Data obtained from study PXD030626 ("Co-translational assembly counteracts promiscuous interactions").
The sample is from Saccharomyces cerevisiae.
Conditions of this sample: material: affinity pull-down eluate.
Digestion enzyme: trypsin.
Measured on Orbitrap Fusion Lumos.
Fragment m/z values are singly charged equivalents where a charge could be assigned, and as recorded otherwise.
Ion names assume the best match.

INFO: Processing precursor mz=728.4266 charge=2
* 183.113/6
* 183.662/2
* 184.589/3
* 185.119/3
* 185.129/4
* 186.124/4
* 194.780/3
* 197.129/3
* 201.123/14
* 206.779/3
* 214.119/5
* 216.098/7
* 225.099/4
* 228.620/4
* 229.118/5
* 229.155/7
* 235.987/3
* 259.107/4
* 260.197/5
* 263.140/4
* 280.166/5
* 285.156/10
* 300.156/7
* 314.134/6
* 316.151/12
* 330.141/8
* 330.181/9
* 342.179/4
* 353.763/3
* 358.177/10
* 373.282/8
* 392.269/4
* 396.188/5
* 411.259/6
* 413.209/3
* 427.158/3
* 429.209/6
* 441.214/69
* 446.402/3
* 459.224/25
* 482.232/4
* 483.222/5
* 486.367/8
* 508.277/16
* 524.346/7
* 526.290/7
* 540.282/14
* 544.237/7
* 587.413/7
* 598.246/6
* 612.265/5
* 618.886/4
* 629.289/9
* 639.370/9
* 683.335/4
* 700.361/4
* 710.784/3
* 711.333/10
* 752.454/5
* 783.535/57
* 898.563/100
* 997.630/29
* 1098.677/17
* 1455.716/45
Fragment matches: y2 +IK at 260.197, y3 +I at 373.282, y4 +I at 486.367, y5 +T at 587.413, y7 +PV at 783.535, y7++ at 392.269, y8 +D at 898.563, y9 +V at 997.630, y10 +T at 1098.677, b2 +(-18.01)-EF at 259.107, b3 +V at 358.177, b4 +T at 459.224, b4-H2O at 441.214, b5-H2O at 540.282, a3 at 330.181, internal VT-H2O at 183.113, internal PV at 197.129, internal VT at 201.123, internal TVD at 316.151, internal PVTI at 411.259, internal PVTII at 524.346
Ranking:
- (-18.01)-EFVTVDPVTIIIK [0.75]
- other [0.25]
Neutral mass: 1454.839 Da